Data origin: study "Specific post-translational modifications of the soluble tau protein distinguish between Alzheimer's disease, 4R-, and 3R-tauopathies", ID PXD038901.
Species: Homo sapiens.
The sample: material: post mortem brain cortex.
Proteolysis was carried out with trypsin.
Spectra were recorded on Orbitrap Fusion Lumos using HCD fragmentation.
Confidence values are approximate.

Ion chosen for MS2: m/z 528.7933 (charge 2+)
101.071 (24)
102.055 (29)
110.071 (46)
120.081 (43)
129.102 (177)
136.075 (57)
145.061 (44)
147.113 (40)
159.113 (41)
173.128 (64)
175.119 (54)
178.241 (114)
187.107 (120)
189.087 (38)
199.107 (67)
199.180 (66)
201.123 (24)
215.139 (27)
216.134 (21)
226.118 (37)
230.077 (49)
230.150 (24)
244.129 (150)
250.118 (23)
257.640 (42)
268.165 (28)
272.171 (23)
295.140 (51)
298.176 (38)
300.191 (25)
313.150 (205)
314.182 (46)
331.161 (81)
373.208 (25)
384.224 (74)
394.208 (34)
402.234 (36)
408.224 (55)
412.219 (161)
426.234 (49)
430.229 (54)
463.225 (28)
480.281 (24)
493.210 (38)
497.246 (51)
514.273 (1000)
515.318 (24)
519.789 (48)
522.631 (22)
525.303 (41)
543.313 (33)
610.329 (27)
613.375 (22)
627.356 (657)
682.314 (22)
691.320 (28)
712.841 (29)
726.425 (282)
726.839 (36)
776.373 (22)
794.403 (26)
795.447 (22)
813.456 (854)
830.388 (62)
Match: SGVSVLPQNR
Confidence in the match: 0.99
Modifications: none
Formula: C44H77N15O15
Calculated mass: 1055.5724 Da
Intensity explained: 71%
Backbone bonds with an ion: 6 of 9
Source protein: Secernin-1 (SCRN1, Q12765)
Position in protein: 277-286
Taxon: Homo sapiens
Specificity: one end was not made by the enzyme
Residues whose order the peaks leave open: S1-G2, P7-N9
Fragment assignments:
101.071 (24) [Imm-Q]
102.055 (29) [n/a]
110.071 (46) [n/a]
120.081 (43) [n/a]
129.102 (177) [n/a]
136.075 (57) [n/a]
145.061 (44) [b2+]
147.113 (40) [n/a]
159.113 (41) [int VS-CO]
173.128 (64) [n/a]
175.119 (54) [y1+]
178.241 (114) [n/a]
187.107 (120) [int VS]
189.087 (38) [n/a]
199.107 (67) [n/a]
199.180 (66) [n/a]
201.123 (24) [n/a]
215.139 (27) [n/a]
216.134 (21) [a3+]
226.118 (37) [b3-H2O+]
230.077 (49) [n/a]
230.150 (24) [n/a]
244.129 (150) [b3+]
250.118 (23) [n/a]
257.640 (42) [n/a]
268.165 (28) [n/a]
272.171 (23) [n/a]
295.140 (51) [n/a]
298.176 (38) [n/a]
300.191 (25) [int SVL]
313.150 (205) [b4-H2O+]
314.182 (46) [y5++]
331.161 (81) [b4+]
373.208 (25) [n/a]
384.224 (74) [n/a]
394.208 (34) [n/a]
402.234 (36) [a5+]
408.224 (55) [n/a]
412.219 (161) [b5-H2O+]
426.234 (49) [n/a]
430.229 (54) [b5+]
463.225 (28) [n/a]
480.281 (24) [n/a]
493.210 (38) [n/a]
497.246 (51) [y4-NH3+]
514.273 (1000) [y4+]
515.318 (24) [a6+]
519.789 (48) [prec-H2O++]
522.631 (22) [n/a]
525.303 (41) [b6-H2O+]
543.313 (33) [b6+]
610.329 (27) [y5-NH3+]
613.375 (22) [n/a]
627.356 (657) [y5+]
682.314 (22) [n/a]
691.320 (28) [n/a]
712.841 (29) [n/a]
726.425 (282) [y6+]
726.839 (36) [n/a]
776.373 (22) [n/a]
794.403 (26) [n/a]
795.447 (22) [y7-H2O+]
813.456 (854) [y7+]
830.388 (62) [n/a]